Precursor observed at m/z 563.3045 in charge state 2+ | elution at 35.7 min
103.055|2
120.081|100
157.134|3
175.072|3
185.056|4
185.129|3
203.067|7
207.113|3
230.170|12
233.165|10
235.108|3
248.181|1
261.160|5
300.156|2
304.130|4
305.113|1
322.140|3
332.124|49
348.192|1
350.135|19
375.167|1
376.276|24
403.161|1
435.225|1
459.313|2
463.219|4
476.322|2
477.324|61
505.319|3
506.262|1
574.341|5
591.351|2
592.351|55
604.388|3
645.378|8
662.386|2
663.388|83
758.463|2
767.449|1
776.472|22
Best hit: DSFLADTK(tmt)
How sure: 99%
Other candidates: n/a
Theoretical neutral mass: 1124.5916 Da; Precursor error: +2.5 ppm; Matched intensity: 95%; Bonds covered: 6 of 7; Observed mass: 1124.594 Da
Peak labels:
376.28	y1
477.32	y2
592.35	y3
663.39	y4
776.47	y5
203.07	b2
350.14	b3
463.22	b4
459.31	y2-H2O
574.34	y3-H2O
645.38	y4-H2O
758.46	y5-H2O
185.06	b2-H2O
332.12	b3-H2O
175.07	a2
322.14	a3
435.23	a4
157.13	LA-CO internal
185.13	LA internal
207.11	SF-CO internal
233.17	FL-CO internal
235.11	SF internal
261.16	FL internal
300.16	LAD internal
348.19	SFL internal
120.08	imm F
230.17	whole tag

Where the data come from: Sample organism: Mus musculus. The sample: strain: NOD; fraction: HiRIEF fraction 02. Proteins were digested with trypsin. Fragment spectra were generated by HCD and measured on Q Exactive HF.